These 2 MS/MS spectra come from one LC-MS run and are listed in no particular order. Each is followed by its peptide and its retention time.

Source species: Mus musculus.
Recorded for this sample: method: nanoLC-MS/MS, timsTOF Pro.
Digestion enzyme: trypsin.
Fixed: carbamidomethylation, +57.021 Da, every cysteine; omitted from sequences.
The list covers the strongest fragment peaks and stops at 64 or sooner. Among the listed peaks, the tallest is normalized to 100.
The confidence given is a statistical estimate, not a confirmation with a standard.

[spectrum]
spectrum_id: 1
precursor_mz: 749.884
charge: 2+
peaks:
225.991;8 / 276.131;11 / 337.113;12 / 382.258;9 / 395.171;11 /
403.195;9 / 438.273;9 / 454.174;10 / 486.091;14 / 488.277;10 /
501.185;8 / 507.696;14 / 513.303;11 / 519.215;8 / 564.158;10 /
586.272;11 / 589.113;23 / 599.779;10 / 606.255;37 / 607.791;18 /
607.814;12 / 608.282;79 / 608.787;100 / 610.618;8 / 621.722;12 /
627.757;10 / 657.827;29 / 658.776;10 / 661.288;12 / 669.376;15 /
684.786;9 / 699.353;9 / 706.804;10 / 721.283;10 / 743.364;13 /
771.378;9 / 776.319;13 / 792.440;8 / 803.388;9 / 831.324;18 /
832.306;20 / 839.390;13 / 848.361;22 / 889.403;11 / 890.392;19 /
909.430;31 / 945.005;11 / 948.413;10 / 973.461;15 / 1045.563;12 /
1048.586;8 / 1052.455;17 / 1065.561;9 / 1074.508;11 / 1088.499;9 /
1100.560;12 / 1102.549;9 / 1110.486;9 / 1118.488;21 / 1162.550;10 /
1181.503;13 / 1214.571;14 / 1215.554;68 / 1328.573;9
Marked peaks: {"519.215": "y4", "606.255": "y5", "721.283": "y6", "948.413": "y8", "1215.554": "y11", "608.282": "y11++", "657.827": "y12++", "438.273": "b5", "831.324": "y7-H2O", "832.306": "y7-NH3", "599.779": "y11-NH3++", "608.787": "y11++ isotope"}
Proposed sequence: AIVPGIVQN[+0.9840]SPDCK 98%
tR = 9.8 min

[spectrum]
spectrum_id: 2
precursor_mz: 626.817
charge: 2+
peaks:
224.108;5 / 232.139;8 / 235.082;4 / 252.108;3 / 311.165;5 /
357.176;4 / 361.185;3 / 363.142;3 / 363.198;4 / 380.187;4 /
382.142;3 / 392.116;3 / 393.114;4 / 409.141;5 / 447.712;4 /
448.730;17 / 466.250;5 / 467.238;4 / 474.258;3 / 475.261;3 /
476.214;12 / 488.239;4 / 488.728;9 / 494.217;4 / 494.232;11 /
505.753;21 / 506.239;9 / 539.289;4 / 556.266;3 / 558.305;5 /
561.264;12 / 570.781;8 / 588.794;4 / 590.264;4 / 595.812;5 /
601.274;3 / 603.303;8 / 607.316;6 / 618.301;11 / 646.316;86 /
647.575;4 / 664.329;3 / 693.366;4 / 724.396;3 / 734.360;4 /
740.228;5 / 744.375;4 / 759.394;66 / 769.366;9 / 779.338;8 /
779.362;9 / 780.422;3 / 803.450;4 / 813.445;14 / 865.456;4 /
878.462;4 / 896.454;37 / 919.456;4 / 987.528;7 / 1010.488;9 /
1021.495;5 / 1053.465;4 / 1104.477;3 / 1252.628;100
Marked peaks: {"232.139": "y2", "361.185": "y3", "474.258": "y4", "646.316": "y6", "759.394": "y7", "896.454": "y8", "448.730": "y8++", "1010.488": "y9", "505.753": "y9++", "357.176": "b3", "494.232": "b4", "607.316": "b5", "664.329": "b6", "779.362": "b7", "1021.495": "b9", "878.462": "y8-H2O", "561.264": "y10-H2O++", "476.214": "b4-H2O", "618.301": "precursor-NH3++", "1252.628": "precursor", "252.108": "int NH"}
Proposed sequence: IENHLGDLEGR 99%
tR = 10.6 min